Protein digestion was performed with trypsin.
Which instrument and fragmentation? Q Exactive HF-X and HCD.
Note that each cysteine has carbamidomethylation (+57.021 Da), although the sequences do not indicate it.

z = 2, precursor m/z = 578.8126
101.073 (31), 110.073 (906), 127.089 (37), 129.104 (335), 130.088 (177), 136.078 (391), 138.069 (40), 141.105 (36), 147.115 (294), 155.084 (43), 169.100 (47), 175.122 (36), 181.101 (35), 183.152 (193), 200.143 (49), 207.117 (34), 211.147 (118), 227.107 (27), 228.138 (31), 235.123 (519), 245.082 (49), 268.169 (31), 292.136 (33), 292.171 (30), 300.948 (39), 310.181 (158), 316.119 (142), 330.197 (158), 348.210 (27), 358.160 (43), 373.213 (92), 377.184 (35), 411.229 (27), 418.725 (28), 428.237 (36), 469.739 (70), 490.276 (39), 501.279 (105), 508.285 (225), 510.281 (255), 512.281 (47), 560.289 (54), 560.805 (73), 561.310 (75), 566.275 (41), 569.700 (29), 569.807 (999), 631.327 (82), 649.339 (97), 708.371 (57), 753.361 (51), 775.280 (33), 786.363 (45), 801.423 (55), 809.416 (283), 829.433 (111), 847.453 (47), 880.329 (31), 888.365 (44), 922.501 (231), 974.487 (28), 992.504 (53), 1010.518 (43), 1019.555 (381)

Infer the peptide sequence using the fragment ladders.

The precursor sits at m/z 578.8126 with charge 2+, so the neutral mass is 1155.611 Da.

Series: y; read from: C-terminus; start: water plus a proton (19.018):
y1 147.115: +128.097 = K
y2 310.181: +163.066 = Y
y3 411.229: +101.048 = T
y4 508.285: +97.056 = P
y6 708.371: +200.086 = a gap that may be A + E (this step gives no order)
y7 809.416: +101.045 = T
y8 922.501: +113.085 = L/I
y9 1019.555: +97.054 = P
Going from the last y ion to the whole peptide (MH+): 137.06 = H

b ions read from the N-terminal end; the starting point is a proton (1.007):
b2 235.123: +234.116 = a gap that may be A + Y, or F + S, or H + P (this step gives no order)
b3 348.210: +113.087 = L/I
b(n) 649.339: +301.129 = a gap that this step does not resolve

Result: HPLT[200.086]PTYK, incomplete where a mass is shown. L = Leu or Ile.

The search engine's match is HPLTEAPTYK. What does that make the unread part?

Gap 200.086 -> EA (200.080)
The peptide's calculated mass is 1155.592 Da.

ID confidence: 99%
Peak identities: 147.115: y1; 310.181: y2; 411.229: y3; 508.285: y4; 708.371: y6; 809.416: y7; 922.501: y8; 1019.555: y9; 510.281: y9(2+); 235.123: b2; 348.210: b3; 649.339: b6; 129.104: y1-H2O; 130.088: y1-NH3; 292.171: y2-H2O; 490.276: y4-H2O; 561.310: y5-H2O; 501.279: y9-H2O(2+); 330.197: b3-H2O; 560.289: b5-H2O; 631.327: b6-H2O; 829.433: b8-H2O; 992.504: b9-H2O; 569.807: prec-H2O(2+); 141.105: int(AP-CO); 169.100: int(AP); 183.152: int(PL-CO); 211.147: int(PL); 512.281: int(PLTEA); 110.073: imm(H); 136.078: imm(Y)